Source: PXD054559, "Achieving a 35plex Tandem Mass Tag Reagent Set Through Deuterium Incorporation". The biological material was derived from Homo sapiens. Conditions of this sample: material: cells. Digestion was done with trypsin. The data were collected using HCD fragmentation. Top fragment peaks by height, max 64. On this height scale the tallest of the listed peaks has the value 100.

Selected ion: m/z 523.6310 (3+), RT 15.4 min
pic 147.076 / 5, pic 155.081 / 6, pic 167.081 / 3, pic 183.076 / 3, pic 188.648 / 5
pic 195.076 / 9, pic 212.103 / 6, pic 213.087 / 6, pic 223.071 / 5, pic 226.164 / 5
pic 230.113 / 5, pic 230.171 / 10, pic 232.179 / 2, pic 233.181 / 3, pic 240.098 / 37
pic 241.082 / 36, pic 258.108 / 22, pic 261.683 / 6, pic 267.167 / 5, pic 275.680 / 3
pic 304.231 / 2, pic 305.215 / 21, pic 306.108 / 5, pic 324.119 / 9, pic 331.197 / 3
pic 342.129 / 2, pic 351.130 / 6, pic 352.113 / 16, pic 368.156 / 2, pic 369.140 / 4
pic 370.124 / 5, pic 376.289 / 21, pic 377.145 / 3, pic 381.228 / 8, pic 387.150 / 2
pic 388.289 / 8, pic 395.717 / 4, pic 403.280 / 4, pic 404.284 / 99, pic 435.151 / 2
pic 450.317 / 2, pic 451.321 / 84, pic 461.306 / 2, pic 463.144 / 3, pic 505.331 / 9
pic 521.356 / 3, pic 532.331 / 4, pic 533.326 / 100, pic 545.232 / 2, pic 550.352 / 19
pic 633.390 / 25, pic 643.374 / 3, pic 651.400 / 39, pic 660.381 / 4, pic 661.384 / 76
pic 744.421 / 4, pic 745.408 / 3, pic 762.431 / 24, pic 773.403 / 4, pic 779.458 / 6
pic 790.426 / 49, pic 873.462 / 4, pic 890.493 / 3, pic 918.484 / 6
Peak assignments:
ion	m/z
y1 +K[TMTpro]	451.32
y1 2+	226.16
y2 2+ +A	261.68
y3 +E	651.40
y4 +Q	779.46
b1 +[TMTpro]-V	404.28
b2 +E	533.33
b3 +Q	661.38
b4 +E	790.43
b5 +Q	918.48
y4-NH3	762.43
y4-H2O 2+	381.23
y5-H2O	890.49
b3-H2O	643.37
b4-NH3	773.40
a1	376.29
a2	505.33
a3	633.39
int EQ-CO	230.11
int EQ-H2O	240.10
int EQ	258.11
int EQE-H2O	369.14
int EQE	387.15
cleaved tag	305.22
Candidates:
1. [TMTpro]-VEQEQEAK[TMTpro], near certain, 99%
Modifications: a TMTpro tag on the N-terminus and a TMTpro tag on K8 | Calculated mass: 1567.8703 Da | Explained intensity: 75% | Bonds covered: 7 of 7 | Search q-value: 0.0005 | Protein: Ran-binding protein 3 (RANBP3, Q9H6Z4) | Organism: Homo sapiens